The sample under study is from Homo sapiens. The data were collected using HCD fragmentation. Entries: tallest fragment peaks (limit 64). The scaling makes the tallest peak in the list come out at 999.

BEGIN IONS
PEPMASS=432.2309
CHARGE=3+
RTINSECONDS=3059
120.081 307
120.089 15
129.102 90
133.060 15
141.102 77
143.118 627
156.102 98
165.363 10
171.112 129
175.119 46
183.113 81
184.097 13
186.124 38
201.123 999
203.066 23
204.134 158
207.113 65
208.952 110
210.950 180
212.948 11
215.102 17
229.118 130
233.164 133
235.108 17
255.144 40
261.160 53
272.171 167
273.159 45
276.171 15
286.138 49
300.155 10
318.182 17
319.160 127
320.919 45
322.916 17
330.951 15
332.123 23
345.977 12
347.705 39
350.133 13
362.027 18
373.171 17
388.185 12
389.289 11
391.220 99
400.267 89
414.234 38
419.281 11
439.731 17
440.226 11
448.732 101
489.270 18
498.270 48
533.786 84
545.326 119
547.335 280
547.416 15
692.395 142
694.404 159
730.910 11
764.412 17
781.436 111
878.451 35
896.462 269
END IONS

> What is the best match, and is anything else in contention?
DIAVDSFFKPR (confidence 99%)

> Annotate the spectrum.
175.119 is y1 +R | 272.171 is y2 +P | 400.267 is y3 +K | 547.335 is y4 +F | 694.404 is y5 +F | 347.705 is y5²⁺ | 781.436 is y6 +S | 391.220 is y6²⁺ | 896.462 is y7 +D | 448.732 is y7²⁺ | 498.270 is y8²⁺ +V | 533.786 is y9²⁺ +A | 229.118 is b2 +DI | 300.155 is b3 +A | 255.144 is y2-NH3 | 764.412 is y6-NH3 | 878.451 is y7-H2O | 439.731 is y7-H2O²⁺ | 440.226 is y7-NH3²⁺ | 201.123 is a2 | 143.118 is int(AV-CO) | 171.112 is int(AV) | 203.066 is int(DS) | 207.113 is int(SF-CO) | 215.102 is int(VD) | 235.108 is int(SF) | 276.171 is int(FK) | 286.138 is int(AVD) | 332.123 is int(DSF-H2O) | 350.133 is int(DSF) | 373.171 is int(AVDS) | 120.081 is imm F

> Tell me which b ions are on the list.
b2 and b3.

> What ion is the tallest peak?
The peak at m/z 201.123 is the ion a2, which here means the first 2 residues (DI), charge 1+, minus CO.

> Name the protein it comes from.
Uridine phosphorylase 2 (UPP2, O95045), residues 162 to 172.